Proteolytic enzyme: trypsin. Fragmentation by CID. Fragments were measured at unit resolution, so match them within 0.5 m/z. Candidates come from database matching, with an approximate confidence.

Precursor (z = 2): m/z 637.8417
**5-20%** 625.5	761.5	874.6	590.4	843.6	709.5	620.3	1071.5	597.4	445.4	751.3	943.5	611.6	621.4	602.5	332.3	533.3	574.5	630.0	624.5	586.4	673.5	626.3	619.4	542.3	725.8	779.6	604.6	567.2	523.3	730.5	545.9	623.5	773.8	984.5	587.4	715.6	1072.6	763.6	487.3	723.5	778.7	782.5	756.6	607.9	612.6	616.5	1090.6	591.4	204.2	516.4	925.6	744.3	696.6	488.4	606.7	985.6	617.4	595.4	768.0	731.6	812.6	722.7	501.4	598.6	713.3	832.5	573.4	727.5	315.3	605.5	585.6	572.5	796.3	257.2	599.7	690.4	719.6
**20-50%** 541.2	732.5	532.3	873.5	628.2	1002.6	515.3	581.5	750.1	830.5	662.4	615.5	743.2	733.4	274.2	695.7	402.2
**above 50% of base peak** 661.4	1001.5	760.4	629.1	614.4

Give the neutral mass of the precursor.
1273.669 Da, which is the difference m/z − 1.00728 multiplied by 2.

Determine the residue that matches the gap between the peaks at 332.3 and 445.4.
Between the peaks lies a gap of 113.1, matching leucine or isoleucine (L/I), for which the residue mass is 113.1.

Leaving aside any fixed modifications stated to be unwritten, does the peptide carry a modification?
Yes (carbamidomethylation on C2).

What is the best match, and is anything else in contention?
LC(cam)QLVESLQGK
ID confidence: very strong

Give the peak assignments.
204.2 y2
274.2 b2
332.3 y3
402.2 b3
445.4 y4
487.3 a4
501.4 y9++
515.3 b4
516.4 b4 isotope
532.3 y5
533.3 y5 isotope
581.5 y10++
586.4 a5
597.4 b5-NH3
598.6 b5-NH3 isotope
614.4 b5
615.5 b5 isotope
629.1 parent-H2O++
661.4 y6
662.4 y6 isotope
760.4 y7
761.5 y7 isotope
830.5 b7
873.5 y8
874.6 y8 isotope
925.6 b8-H2O
943.5 b8
984.5 y9-NH3
985.6 y9-NH3 isotope
1001.5 y9
1002.6 y9 isotope
1071.5 b9
1072.6 b9 isotope

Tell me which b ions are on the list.
b2, b3, b4, b5, b7, b8 and b9.

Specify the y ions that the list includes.
y2, y3, y4, y5, y6, y7, y8, y9 and y10.

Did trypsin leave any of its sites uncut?
None were missed.

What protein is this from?
Calponin-homology (CH) domain-containing protein (A0A8W8IQJ7), residues 64 to 74; the same sequence is also encoded elsewhere (other genes: 2).